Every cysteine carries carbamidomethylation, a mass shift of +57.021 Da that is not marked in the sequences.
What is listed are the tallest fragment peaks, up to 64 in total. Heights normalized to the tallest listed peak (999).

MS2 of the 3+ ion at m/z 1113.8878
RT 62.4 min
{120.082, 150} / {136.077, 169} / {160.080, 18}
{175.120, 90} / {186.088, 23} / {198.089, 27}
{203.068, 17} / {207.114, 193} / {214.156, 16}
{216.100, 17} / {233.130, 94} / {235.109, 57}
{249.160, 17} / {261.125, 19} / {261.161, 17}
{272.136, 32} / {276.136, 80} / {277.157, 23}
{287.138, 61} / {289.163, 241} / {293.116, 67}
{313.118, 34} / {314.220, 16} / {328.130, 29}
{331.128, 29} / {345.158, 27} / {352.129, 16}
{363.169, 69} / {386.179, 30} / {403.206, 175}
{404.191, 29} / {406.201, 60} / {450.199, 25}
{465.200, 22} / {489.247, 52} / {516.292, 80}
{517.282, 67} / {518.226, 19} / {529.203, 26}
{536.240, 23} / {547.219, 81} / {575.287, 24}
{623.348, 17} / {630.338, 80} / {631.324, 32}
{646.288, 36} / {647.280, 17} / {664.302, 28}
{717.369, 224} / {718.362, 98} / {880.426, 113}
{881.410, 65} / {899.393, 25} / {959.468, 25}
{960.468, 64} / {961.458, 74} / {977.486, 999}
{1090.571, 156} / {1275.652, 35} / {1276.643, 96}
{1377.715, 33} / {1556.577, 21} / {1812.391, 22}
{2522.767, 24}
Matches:
1. SFQSDVYAFGIVLYELMTGQLPYSNINNR [99%]
Mods: none
Chemical formula: C152H227N37O46S
Calculated monoisotopic mass: 3338.6282 Da
Precursor error: +4.0 ppm
Protein: Serine/threonine-protein kinase B-raf (BRAF, P15056)
Protein positions: 634-662
Observed mass: 3338.642 Da
Fragment ions:
{120.082, 150} <imm(F)> / {136.077, 169} <imm(Y)> / {160.080, 18} <?>
{175.120, 90} <y1> / {186.088, 23} <internal GQ> / {198.089, 27} <internal QS-H2O>
{203.068, 17} <internal SD> / {207.114, 193} <a2> / {214.156, 16} <?>
{216.100, 17} <internal QS> / {233.130, 94} <internal PY-CO> / {235.109, 57} <b2>
{249.160, 17} <internal LY-CO> / {261.125, 19} <internal PY> / {261.161, 17} <?>
{272.136, 32} <y2-NH3> / {276.136, 80} <internal FQ> / {277.157, 23} <internal LY>
{287.138, 61} <internal TGQ> / {289.163, 241} <y2> / {293.116, 67} <internal YE>
{313.118, 34} <internal QSD-H2O> / {314.220, 16} <?> / {328.130, 29} <?>
{331.128, 29} <internal QSD> / {345.158, 27} <b3-H2O> / {352.129, 16} <?>
{363.169, 69} <b3> / {386.179, 30} <y3-NH3> / {403.206, 175} <y3>
{404.191, 29} <?> / {406.201, 60} <internal LYE> / {450.199, 25} <b4>
{465.200, 22} <internal SDVY> / {489.247, 52} <y8++> / {516.292, 80} <y4>
{517.282, 67} <?> / {518.226, 19} <?> / {529.203, 26} <?>
{536.240, 23} <?> / {547.219, 81} <b5-H2O> / {575.287, 24} <internal PYSNI>
{623.348, 17} <?> / {630.338, 80} <y5> / {631.324, 32} <?>
{646.288, 36} <b6-H2O> / {647.280, 17} <?> / {664.302, 28} <b6>
{717.369, 224} <y6> / {718.362, 98} <?> / {880.426, 113} <y7>
{881.410, 65} <?> / {899.393, 25} <?> / {959.468, 25} <y8-H2O>
{960.468, 64} <y8-NH3> / {961.458, 74} <?> / {977.486, 999} <y8>
{1090.571, 156} <y9> / {1275.652, 35} <y11> / {1276.643, 96} <?>
{1377.715, 33} <?> / {1556.577, 21} <?> / {1812.391, 22} <?>
{2522.767, 24} <?>

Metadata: Organism(s): Homo sapiens. Fragmentation | HCD.